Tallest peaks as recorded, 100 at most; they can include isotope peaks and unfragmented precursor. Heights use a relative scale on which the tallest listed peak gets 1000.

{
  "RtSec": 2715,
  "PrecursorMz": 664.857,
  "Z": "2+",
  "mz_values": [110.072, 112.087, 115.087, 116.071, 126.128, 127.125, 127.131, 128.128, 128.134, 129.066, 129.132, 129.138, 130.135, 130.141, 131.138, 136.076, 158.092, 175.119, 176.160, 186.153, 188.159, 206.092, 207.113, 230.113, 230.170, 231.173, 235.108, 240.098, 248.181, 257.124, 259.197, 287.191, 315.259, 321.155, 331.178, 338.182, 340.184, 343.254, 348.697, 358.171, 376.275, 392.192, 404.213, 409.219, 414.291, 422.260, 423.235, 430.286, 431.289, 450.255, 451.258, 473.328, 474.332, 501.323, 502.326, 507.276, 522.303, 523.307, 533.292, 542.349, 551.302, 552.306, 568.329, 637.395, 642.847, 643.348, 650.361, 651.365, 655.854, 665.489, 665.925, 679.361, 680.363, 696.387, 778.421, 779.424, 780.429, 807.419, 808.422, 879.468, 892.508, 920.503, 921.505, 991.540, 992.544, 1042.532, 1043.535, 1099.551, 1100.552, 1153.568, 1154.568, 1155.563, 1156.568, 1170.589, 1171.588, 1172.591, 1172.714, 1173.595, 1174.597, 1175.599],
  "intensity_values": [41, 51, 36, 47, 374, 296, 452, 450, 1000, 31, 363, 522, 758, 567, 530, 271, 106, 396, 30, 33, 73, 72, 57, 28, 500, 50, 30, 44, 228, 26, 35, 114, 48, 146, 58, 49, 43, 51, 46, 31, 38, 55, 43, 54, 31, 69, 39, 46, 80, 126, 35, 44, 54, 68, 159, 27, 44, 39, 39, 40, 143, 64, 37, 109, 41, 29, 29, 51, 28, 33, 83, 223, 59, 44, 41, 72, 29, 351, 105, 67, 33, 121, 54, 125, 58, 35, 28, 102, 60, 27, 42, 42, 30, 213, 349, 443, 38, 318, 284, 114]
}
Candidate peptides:
1. [TMT6plex]-GYTQQLAYR, firm, 99%
Mods: a TMT 6/10/11-plex tag on the N-terminus; Chemical formula: C57[13C]4H94N15[15N]O17; Monoisotopic mass: 1327.7087 Da; Bonds covered: 8 of 8; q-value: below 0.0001; Source protein: Complement C3 (C3, A0A9L0RG95); Species: Equus caballus; Precursor neutral mass: 1327.699 Da
Peaks accounted for:
- immonium R-NH3, 112.087
- tag reporter, 126.128
- tag reporter, 127.125
- tag reporter, 127.131
- tag reporter, 128.128
- tag reporter, 128.134
- tag reporter, 129.132
- tag reporter, 129.138
- tag reporter, 130.135
- tag reporter, 130.141
- tag reporter, 131.138
- immonium Y, 136.076
- y(1)-NH3, 158.092
- y(1), 175.119
- cleaved tag, 230.170
- cleaved tag iso1, 231.173
- a(1), 259.197
- b(1), 287.191
- y(2)-NH3, 321.155
- y(2), 338.182
- internal TQQ, 358.171
- y(3)-NH3, 392.192
- y(3), 409.219
- a(2), 422.260
- b(2), 450.255
- b(2) iso1, 451.258
- y(4), 522.303
- b(3)-H2O, 533.292
- b(3), 551.302
- b(3) iso1, 552.306
- y(5), 650.361
- a(4), 651.365
- precursor-H2O^2, 655.854
- b(4), 679.361
- b(4) iso1, 680.363
- y(6), 778.421
- a(5), 779.424
- a(5) iso1, 780.429
- b(5), 807.419
- b(5) iso1, 808.422
- y(7), 879.468
- a(6), 892.508
- b(6), 920.503
- b(6) iso1, 921.505
- b(7), 991.540
- b(7) iso1, 992.544
- y(8), 1042.532
- y(8) iso1, 1043.535

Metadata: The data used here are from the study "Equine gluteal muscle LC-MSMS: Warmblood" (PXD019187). The origin of the sample is Equus caballus. Sample conditions: strain: Warmblood; material: gluteus medius muscle; mixed groups: myofibrillar myopathy and control horses in one TMT10 set; extract: RIPA buffer protein extract, tryptic peptides. Digestion: trypsin. Acquisition instrument: Q Exactive HF.